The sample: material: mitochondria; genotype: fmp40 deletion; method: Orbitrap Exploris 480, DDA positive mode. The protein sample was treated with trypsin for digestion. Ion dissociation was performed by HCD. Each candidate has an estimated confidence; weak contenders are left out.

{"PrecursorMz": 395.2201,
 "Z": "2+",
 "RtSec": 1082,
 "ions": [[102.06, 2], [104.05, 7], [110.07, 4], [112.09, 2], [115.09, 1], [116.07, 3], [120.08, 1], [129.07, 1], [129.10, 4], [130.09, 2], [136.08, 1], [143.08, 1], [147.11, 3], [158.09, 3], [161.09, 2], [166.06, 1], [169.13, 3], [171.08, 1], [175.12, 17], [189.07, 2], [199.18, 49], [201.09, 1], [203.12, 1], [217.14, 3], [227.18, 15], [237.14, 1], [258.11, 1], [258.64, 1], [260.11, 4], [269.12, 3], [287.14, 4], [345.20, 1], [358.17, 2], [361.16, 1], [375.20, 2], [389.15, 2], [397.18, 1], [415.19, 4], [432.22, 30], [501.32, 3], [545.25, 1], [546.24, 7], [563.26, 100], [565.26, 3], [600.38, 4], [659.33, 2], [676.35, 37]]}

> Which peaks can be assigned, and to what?
175.12 (y1), 375.20 (y3), 432.22 (y4), 563.26 (y5), 676.35 (y6), 227.18 (b2), 158.09 (y1-NH3), 287.14 (y2-NH3), 358.17 (y3-NH3), 415.19 (y4-NH3), 545.25 (y5-H2O), 546.24 (y5-NH3), 659.33 (y6-NH3), 199.18 (a2), 129.07 (internal GA), 189.07 (internal MG), 201.09 (internal AE), 258.11 (internal GAE), 260.11 (internal MGA), 389.15 (internal MGAE), 102.06 (immonium E), 104.05 (immonium M), 112.09 (immonium R-NH3)

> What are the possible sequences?
ILMGAER
Conf.: confident

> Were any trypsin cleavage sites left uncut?
None.

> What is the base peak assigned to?
The peak at m/z 563.26 is the ion y5, which here means the last 5 residues (MGAER), charge 1+.